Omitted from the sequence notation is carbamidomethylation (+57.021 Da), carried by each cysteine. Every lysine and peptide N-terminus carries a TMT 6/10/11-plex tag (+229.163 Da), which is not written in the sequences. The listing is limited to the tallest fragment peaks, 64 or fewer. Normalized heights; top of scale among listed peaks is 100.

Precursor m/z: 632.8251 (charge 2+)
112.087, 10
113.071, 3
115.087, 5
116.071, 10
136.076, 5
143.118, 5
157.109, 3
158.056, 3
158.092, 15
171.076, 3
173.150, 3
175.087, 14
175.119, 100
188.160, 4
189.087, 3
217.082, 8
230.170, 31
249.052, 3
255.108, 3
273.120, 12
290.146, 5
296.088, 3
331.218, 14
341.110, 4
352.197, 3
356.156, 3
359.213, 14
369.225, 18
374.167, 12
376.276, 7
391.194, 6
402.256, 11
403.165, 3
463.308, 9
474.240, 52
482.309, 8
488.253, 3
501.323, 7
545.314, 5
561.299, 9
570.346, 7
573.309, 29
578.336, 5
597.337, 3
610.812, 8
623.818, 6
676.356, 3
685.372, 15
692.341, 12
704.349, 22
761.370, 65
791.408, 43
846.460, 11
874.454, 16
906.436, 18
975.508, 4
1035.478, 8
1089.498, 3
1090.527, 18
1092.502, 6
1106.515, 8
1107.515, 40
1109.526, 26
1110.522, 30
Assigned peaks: 175.119 [y1 +R], 290.146 [y2 +D], 391.194 [y3 +T], 561.299 [y5 +GI], 692.341 [y6 +M], 791.408 [y7 +V], 906.436 [y8 +D], 359.213 [b1 +E], 474.240 [b2 +D], 573.309 [b3 +V], 704.349 [b4 +M], 761.370 [b5 +G], 874.454 [b6 +I], 975.508 [b7 +T], 1090.527 [b8 +D], 157.109 [y1-18], 158.092 [y1-17], 273.120 [y2-17], 374.167 [y3-17], 331.218 [a1], 545.314 [a3], 676.356 [a4], 846.460 [a6], 623.818 [prec-18^2], 189.087 [int(TD-28)], 217.082 [int(TD)], 403.165 [int(DVMG)], 112.087 [imm. R-17], 230.170 [whole tag]
Proposed peptides:
1. EDVMGITDR	0.99
Chemical formula: C49[13C]4H90N13[15N]O19S | Precursor error: +1.9 ppm | Matched intensity: 65% | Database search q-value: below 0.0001 | Protein's organism: Homo sapiens | Observed mass: 1263.636 Da | Order not shown by the fragments: none

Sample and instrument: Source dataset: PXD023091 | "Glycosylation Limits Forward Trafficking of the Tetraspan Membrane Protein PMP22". Species: Homo sapiens. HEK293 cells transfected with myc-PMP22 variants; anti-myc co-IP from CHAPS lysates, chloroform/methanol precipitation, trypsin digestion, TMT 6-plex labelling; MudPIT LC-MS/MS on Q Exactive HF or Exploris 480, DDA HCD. Experimental condition: strain: HEK293; material: cell lysate; treatment: anti-myc co-immunoprecipitation (PMP22 bait); extract: anti-myc immunoprecipitate; method: TMT 6-plex, MudPIT LC-MS/MS. The peptides result from digestion with trypsin. The fragmentation method was HCD.